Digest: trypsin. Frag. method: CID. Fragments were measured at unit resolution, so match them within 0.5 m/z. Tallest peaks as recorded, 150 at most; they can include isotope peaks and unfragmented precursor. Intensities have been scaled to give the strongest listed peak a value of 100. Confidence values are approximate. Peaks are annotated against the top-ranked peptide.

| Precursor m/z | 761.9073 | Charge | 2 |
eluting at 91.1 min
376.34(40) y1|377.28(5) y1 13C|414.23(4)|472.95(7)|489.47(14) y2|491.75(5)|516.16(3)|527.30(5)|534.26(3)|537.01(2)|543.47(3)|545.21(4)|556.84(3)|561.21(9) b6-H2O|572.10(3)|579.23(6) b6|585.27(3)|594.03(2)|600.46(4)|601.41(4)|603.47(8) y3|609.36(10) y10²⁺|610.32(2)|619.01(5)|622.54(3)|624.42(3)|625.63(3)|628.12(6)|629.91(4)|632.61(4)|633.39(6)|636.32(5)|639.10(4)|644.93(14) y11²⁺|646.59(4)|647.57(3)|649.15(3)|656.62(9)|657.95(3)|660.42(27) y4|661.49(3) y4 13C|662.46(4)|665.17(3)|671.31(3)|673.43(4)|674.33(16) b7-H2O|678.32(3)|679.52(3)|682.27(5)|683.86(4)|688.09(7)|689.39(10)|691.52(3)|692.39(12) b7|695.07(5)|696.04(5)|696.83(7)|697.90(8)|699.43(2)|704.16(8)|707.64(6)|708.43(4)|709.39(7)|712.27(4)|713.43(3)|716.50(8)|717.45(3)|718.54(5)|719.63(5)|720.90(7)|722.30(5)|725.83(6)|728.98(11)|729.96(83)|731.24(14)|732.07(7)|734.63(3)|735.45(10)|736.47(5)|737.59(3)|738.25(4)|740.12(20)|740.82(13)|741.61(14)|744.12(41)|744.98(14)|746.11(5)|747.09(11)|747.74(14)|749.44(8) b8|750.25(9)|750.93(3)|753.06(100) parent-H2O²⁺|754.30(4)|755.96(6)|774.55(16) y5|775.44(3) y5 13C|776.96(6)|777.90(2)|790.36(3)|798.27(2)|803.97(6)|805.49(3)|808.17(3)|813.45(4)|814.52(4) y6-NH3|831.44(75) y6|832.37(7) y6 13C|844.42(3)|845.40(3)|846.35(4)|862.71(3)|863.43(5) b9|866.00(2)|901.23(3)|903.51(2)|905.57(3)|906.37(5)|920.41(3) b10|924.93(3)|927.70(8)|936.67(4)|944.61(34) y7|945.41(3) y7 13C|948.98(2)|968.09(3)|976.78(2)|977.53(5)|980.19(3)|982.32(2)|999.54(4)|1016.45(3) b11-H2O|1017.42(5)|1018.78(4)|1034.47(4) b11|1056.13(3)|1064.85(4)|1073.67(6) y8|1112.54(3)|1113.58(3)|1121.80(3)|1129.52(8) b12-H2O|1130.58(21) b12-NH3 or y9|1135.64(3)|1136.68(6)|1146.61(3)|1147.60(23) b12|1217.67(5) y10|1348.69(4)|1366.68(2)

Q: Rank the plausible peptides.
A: FSASGELGNGNIK(tmt), probability 0.99

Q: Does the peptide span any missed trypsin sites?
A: None were missed.